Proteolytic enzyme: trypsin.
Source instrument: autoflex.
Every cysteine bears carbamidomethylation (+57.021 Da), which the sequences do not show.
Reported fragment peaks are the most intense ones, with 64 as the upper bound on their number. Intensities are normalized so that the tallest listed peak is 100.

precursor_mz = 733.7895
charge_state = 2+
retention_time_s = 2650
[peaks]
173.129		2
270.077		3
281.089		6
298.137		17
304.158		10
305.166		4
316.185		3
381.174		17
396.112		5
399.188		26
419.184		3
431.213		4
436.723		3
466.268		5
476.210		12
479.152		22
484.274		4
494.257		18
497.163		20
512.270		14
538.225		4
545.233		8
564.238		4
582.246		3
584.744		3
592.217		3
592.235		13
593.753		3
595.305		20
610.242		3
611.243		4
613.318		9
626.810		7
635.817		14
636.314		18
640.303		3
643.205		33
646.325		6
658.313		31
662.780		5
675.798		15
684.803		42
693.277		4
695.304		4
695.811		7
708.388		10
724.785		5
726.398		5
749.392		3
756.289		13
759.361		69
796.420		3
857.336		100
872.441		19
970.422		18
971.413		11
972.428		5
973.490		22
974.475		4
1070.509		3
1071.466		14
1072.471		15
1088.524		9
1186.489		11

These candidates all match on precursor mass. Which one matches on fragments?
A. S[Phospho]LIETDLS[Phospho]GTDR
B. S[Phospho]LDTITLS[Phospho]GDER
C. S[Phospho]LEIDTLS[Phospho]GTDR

The answer is B, S[Phospho]LDTITLS[Phospho]GDER. Matched b and y ions per candidate: 3 for A, 14 for B and 3 for C.

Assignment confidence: confident
Assignments:
- 281.089: b2
- 298.137: b3-H3PO4
- 304.158: y2
- 316.185: int(TIT)
- 396.112: b3
- 399.188: b4-H3PO4
- 419.184: y3
- 431.213: int(DTIT)
- 436.723: y8-H3PO4++
- 476.210: y4
- 479.152: b4-H2O
- 497.163: b4
- 512.270: b5-H3PO4
- 545.233: y5-H3PO4
- 584.744: y10-H2O++
- 592.235: b5-H2O
- 593.753: y10++
- 610.242: b5
- 613.318: b6-H3PO4
- 643.205: y5
- 658.313: y6-H3PO4
- 684.803: parent-H3PO4++
- 693.277: b6-H2O
- 724.785: parent-H2O++
- 726.398: b7-H3PO4
- 756.289: y6
- 759.361: y7-H3PO4
- 857.336: y7
- 872.441: y8-H3PO4
- 970.422: y8
- 973.490: y9-H3PO4
- 1071.466: y9
- 1072.471: y9 M+1
- 1088.524: y10-H3PO4
- 1186.489: y10